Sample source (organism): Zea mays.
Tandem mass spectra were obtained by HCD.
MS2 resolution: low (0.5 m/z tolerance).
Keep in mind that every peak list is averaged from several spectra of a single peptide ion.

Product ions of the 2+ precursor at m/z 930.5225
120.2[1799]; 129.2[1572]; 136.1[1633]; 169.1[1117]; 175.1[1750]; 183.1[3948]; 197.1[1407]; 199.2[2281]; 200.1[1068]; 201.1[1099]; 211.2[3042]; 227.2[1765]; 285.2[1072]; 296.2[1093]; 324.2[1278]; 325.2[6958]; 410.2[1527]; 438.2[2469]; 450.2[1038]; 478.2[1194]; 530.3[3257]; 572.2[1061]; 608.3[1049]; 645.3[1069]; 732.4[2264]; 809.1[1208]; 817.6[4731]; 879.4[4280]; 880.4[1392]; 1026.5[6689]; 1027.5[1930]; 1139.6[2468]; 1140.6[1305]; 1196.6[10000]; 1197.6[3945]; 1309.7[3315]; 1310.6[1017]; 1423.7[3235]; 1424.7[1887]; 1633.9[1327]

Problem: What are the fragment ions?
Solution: 1196.6: y(10), 1026.5: y(8), 817.6: y(14)++, 879.4: y(7), 1197.6: y(10) isotope, 1309.7: y(11), 530.3: y(4), 1423.7: y(12), 1139.6: y(9), 199.2: a(2), 732.4: y(6), 1027.5: y(8) isotope, 1424.7: y(12) isotope, 120.2: Imm-F, 227.2: b(2), 175.1: y(1), 880.4: y(7) isotope, 1633.9: y(14), 1140.6: y(9) isotope, 324.2: b(3), 296.2: a(3), 645.3: y(5), 1310.6: y(11) isotope

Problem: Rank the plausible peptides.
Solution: LLPLNLGLFFSDNQLR (99%)